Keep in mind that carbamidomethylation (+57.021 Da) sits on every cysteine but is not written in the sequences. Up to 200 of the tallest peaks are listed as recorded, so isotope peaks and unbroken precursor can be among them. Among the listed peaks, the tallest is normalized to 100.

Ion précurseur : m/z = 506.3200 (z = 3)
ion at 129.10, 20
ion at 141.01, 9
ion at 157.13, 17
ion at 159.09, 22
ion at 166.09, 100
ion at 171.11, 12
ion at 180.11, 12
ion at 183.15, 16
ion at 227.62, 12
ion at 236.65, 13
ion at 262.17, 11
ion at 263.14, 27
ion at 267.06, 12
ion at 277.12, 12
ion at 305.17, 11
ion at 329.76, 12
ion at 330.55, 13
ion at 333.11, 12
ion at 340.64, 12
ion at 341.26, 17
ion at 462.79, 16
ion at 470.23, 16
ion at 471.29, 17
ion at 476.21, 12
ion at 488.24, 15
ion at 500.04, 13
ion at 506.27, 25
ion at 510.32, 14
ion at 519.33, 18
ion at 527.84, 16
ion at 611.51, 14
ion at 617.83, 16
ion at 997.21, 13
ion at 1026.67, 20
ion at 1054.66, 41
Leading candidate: KIVKVANTSLIALF (prob. 90%)
PTMs: none
Molecular formula: C72H125N17O18
Theoretical neutral mass: 1515.9389 Da
Precursor error: -0.4 ppm
Intensity explained: 36%
Backbone bonds with an ion: 4 of 13
From protein: Small ribosomal subunit protein uS12 (rps-23, Q19877)
Location: 121-134
Taxon: Caenorhabditis elegans
Measured neutral mass: 1515.938 Da
Residues the ladder does not order: K1-V3, K4-S9, I11-L13
Assignments: y1 = 166.09 | b10 = 1054.66 | a10 = 1026.67 | b10-NH3++ = 519.33 | b9++ = 471.29 | b3 = 341.26 | b10++ = 527.84

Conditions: The sample comes from Caenorhabditis elegans. The digesting enzyme was chymotrypsin.